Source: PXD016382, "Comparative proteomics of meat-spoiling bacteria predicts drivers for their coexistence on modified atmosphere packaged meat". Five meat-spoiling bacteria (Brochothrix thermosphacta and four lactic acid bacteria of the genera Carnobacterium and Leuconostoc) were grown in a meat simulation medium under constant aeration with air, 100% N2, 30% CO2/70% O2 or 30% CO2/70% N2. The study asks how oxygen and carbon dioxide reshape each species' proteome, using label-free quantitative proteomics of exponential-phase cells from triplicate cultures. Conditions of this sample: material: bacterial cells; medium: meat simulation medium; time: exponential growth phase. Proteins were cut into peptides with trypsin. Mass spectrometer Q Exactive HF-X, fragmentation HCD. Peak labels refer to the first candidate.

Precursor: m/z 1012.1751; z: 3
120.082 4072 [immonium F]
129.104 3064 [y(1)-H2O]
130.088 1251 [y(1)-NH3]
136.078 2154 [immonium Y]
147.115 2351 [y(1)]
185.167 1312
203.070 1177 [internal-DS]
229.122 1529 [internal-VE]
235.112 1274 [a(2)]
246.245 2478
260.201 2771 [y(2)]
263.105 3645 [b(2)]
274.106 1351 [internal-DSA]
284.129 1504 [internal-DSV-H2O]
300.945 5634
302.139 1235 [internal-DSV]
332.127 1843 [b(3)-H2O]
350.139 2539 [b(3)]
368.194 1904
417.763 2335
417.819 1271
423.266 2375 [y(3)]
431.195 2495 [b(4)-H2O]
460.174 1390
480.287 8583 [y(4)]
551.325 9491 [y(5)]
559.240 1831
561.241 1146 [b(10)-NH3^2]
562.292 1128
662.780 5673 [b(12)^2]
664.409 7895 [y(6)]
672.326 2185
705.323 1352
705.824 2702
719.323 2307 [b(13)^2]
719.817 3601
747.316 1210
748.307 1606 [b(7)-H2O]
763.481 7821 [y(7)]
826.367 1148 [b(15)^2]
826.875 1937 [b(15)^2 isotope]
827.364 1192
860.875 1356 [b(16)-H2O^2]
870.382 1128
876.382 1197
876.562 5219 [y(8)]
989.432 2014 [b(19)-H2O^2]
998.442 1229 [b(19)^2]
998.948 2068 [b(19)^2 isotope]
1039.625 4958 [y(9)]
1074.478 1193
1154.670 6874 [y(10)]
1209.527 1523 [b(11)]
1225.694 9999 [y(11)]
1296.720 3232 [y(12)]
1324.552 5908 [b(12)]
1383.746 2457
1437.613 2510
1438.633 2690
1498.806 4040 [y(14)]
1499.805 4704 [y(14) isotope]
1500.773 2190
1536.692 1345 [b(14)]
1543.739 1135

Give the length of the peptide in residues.
28 residues.

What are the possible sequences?
FDSVEGMKEDADLVDSAADYLVIAGYLK 0.99

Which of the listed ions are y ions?
y1, y2, y3, y4, y5, y6, y7, y8, y9, y10, y11, y12 and y14.